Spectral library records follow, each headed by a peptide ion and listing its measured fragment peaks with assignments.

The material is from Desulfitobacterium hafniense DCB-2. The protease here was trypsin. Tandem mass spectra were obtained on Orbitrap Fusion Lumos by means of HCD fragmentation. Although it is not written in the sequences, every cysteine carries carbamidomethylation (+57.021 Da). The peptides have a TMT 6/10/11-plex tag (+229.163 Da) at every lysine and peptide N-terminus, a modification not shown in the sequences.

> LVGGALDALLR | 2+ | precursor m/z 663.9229
116.07 = 3.2,
156.11 = 6.6,
157.13 = 3.7 (internal-AL-CO),
158.09 = 9.3 (y1-NH3),
173.15 = 2.7,
175.12 = 56.0 (y1),
176.16 = 4.3,
178.26 = 2.4,
185.13 = 6.0 (internal-AL),
186.15 = 3.3,
188.16 = 7.5,
199.18 = 3.5 (internal-LL-CO),
214.12 = 2.5 (internal-VGG),
227.18 = 2.7 (internal-LL),
229.12 = 8.2 (internal-LD),
230.17 = 79.0 (tag ion),
271.18 = 19.5 (y2-NH3),
285.16 = 2.8 (internal-VGGA),
288.20 = 6.4 (y2),
299.17 = 3.5 (internal-GGAL),
300.16 = 8.7 (internal-ALD),
315.26 = 34.2 (a1),
343.26 = 55.2 (b1),
353.22 = 2.4,
370.75 = 3.4,
384.26 = 5.4 (y3-NH3),
396.19 = 2.5,
401.29 = 4.2 (y3),
414.20 = 4.7,
414.33 = 7.3 (a2),
428.26 = 2.9,
442.33 = 24.4 (b2),
455.30 = 3.4 (y4-NH3),
472.33 = 100.0 (y4),
485.24 = 4.8,
499.35 = 7.3 (b3),
513.27 = 3.1,
556.37 = 15.0 (b4),
570.33 = 5.2 (y5-NH3),
584.31 = 3.0,
587.35 = 4.9 (y5),
598.32 = 3.7,
599.41 = 7.4 (a5),
627.41 = 40.5 (b5),
697.39 = 2.7,
712.50 = 2.6 (a6),
740.49 = 11.9 (b6),
771.48 = 2.5 (y7),
783.53 = 2.5,
828.50 = 7.8 (y8),
855.52 = 82.9 (b7),
885.52 = 44.7 (y9),
898.56 = 2.8 (a8),
926.56 = 50.1 (b8),
984.59 = 57.5 (y10),
1011.64 = 3.7 (a9),
1039.64 = 21.1 (b9),
1097.67 = 22.5,
1151.68 = 8.6,
1154.69 = 4.2,
1168.71 = 54.9,
1169.71 = 73.9,
1171.72 = 28.7,
1172.72 = 34.0
Confidence: 0.99